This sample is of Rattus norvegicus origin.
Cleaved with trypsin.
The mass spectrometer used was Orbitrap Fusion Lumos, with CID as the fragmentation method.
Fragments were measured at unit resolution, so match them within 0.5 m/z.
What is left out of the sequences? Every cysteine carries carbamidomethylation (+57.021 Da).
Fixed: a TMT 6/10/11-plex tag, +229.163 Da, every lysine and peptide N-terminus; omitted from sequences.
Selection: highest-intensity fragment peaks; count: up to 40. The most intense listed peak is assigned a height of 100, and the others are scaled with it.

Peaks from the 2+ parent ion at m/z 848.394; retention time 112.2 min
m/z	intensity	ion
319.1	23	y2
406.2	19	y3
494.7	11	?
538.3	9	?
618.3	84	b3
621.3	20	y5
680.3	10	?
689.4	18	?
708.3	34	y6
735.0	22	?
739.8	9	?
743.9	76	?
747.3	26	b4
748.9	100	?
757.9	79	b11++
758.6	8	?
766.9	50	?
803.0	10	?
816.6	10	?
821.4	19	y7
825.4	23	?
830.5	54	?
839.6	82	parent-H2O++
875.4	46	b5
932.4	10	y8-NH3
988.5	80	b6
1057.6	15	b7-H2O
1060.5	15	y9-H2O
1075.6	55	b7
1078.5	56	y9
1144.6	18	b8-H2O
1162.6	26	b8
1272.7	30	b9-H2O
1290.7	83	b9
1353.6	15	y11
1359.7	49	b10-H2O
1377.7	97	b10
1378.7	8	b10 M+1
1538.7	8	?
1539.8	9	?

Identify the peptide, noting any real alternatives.
- LCDEQLSSQSHY, near certain, 99%